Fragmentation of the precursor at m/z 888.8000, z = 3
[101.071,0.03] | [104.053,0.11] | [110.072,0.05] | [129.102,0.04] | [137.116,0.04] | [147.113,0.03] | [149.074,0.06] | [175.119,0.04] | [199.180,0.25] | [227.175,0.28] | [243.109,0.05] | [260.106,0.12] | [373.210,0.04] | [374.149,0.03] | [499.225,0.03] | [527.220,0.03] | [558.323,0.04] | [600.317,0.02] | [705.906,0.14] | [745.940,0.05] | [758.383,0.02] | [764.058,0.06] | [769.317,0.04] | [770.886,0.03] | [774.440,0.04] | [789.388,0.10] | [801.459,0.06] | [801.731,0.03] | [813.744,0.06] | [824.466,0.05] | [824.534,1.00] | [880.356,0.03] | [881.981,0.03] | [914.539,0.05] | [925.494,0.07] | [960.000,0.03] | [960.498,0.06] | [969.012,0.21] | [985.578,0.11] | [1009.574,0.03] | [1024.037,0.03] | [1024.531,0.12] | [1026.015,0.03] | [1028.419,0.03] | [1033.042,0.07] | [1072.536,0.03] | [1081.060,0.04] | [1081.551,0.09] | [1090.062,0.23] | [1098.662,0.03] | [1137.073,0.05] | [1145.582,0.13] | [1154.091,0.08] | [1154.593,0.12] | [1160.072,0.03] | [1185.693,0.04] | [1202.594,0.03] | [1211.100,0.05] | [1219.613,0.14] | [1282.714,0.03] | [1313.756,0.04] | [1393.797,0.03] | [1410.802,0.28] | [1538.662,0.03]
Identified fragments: 147.113 y1 +K, 558.323 y5, 801.459 y7 +SR, 914.539 y8 +L, 985.578 y9 +A, 1098.662 y10 +I, 1185.693 y11 +S, 1313.756 y13 +GA, 1410.802 y14 +P, 705.906 y14 2+, 774.440 y15 2+ +H, 881.981 y17 2+ +TN, 925.494 y18 2+ +S, 969.012 y19 2+ +S, 1033.042 y20 2+ +Q, 1090.062 y21 2+ +N, 1154.091 y22 2+ +Q, 1219.613 y23 2+ +M, 227.175 b2 +LL, 600.317 b5 +MQN, 129.102 y1-H2O, 960.000 y19-H2O 2+, 960.498 y19-NH3 2+, 1024.037 y20-H2O 2+, 1024.531 y20-NH3 2+, 1081.060 y21-H2O 2+, 1081.551 y21-NH3 2+, 1145.582 y22-NH3 2+, 1211.100 y23-NH3 2+, 1137.073 b22-H2O 2+, 199.180 a2, 243.109 int(QN), 260.106 int(MQ), 374.149 int(MQN), 101.071 Imm-Q, 104.053 Imm-M, 110.072 Imm-H, 1154.593 y22 2+ iso1
Putative peptide: LLMQNQSSTNHPGASIALSRPSLNK - 0.99
PTMs: none | Molecular formula: C112H190N36O37S | Calculated monoisotopic mass: 2663.3813 Da | Share of listed intensity explained: 63% | Backbone bonds with an ion: 17 of 24 | Protein: SOSS complex subunit C (INIP, Q9NRY2) | Organism: Homo sapiens | Observed mass: 2663.378 Da | Residues the ladder does not order: T9-N10, G13-A14, S19-R20, P21-N24

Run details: The biological material was derived from Homo sapiens. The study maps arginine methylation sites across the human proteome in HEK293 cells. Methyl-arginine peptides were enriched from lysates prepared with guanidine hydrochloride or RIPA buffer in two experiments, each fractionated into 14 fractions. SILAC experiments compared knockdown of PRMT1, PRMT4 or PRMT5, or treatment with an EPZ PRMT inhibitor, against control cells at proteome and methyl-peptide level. Conditions of this sample: strain: HEK293; material: cells; extract: total proteome; method: SILAC labelling; fraction: 13. Digestion was done with trypsin. How were the ions fragmented? By HCD.